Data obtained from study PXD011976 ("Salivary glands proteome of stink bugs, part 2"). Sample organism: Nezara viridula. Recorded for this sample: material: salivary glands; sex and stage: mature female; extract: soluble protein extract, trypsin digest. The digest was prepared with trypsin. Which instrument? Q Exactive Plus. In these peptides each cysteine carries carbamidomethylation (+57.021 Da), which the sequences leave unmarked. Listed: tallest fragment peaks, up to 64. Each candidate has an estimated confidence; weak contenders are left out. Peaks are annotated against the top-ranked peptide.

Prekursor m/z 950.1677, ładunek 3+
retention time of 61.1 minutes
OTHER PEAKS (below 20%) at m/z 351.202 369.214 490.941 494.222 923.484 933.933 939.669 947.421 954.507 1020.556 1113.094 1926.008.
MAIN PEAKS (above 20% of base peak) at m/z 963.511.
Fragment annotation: {"y16": 1926.008, "y16++": 963.511, "b9": 923.484, "b10": 1020.556, "y16-H2O++": 954.507, "b5-H2O": 494.222}
Possible sequences:
* EGPIDLGQIPPDSDWIDFVRPIIQK - 60%
* anything else - 40%
Observed mass: 2847.481 Da